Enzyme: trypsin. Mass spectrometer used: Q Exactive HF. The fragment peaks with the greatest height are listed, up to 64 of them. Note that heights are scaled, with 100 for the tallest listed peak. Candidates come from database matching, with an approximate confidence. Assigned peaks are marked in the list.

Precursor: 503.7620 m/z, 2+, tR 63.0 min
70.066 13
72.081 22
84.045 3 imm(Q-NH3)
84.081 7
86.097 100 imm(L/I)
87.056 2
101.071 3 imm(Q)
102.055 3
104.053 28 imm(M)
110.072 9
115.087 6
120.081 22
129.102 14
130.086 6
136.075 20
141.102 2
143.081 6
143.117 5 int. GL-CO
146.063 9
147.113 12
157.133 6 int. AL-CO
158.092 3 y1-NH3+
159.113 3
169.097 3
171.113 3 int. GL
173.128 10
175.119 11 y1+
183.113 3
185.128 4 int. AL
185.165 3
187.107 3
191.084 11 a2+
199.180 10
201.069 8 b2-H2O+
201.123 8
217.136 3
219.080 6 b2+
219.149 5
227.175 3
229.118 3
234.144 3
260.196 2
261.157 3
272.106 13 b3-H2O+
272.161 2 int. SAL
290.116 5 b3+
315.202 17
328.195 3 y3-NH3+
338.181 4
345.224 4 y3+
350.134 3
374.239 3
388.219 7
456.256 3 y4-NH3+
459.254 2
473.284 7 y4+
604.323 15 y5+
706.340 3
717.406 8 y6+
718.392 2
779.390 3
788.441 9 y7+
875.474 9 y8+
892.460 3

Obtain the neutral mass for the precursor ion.
The m/z less the proton mass (1.00728), all multiplied by 2, is 1005.509 Da.

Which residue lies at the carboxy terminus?
R, that is, arginine.

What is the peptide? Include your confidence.
MSALMQGLR
Assignment confidence: firm
Other possibilities: n/a

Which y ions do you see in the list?
y1, y3, y4, y5, y6, y7 and y8.

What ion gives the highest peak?
m/z 86.097 is due to imm(L/I), that is, the immonium ion of leucine or isoleucine.

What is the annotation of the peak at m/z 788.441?
You are looking at y7+ at m/z 788.441, which corresponds to the last 7 residues (ALMQGLR), charge 1+.

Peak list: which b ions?
b2 and b3.